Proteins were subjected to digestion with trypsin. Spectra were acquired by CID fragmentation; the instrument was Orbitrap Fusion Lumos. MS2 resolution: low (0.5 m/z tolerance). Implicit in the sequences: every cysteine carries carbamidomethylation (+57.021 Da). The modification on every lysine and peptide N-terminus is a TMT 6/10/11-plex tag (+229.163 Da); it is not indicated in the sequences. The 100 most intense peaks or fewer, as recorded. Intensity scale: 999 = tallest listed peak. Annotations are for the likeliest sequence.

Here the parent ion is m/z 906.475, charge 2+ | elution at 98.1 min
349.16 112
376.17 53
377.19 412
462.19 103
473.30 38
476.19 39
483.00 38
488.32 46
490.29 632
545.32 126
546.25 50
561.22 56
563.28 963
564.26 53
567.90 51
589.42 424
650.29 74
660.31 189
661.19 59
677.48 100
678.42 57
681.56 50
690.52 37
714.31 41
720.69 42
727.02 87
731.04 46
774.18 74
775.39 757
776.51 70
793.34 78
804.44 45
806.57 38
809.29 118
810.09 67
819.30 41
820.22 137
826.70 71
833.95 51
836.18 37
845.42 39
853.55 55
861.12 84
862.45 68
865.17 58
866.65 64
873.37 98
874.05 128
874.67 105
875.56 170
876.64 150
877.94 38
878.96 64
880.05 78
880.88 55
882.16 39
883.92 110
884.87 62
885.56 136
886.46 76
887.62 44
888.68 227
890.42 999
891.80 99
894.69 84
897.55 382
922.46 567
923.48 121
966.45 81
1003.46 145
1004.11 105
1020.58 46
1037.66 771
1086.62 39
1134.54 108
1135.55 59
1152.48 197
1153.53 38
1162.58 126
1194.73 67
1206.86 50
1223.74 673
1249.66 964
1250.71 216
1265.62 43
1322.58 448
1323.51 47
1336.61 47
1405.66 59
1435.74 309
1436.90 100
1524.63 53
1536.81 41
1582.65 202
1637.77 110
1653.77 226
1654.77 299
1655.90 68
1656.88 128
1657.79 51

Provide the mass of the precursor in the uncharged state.
It comes to 1810.935 Da, via (m/z − 1.00728) × 2.

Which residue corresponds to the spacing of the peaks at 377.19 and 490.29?
Gap of 113.10 observed, consistent with residue mass 113.08 for leucine or isoleucine (L/I).

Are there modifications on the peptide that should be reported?
No, nothing to report.

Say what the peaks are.
a1	349.16
b1	377.19
a2 or y8++	462.19
b2-NH3	473.30
y4	476.19
b2	490.29
y5-H2O	545.32
y5	563.28
y5 isotope	564.26
b3	589.42
b4 or y6-H2O	660.31
b5	775.39
b5 isotope	776.51
y7	809.29
a6	862.45
b6	890.42
p-H2O++	897.55
y8	922.46
y8 isotope	923.48
b7	1003.46
y9	1037.66
b8	1134.54
y10	1152.48
y10 isotope	1153.53
y11	1223.74
b9	1249.66
b9 isotope	1250.71
y12	1322.58
y12 isotope	1323.51
b10	1336.61
b11-H2O	1405.66
y13	1435.74
y13 isotope	1436.90
b12	1536.81
b13	1637.77

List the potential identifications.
{"FLVADDIMDSSLTR": 0.99}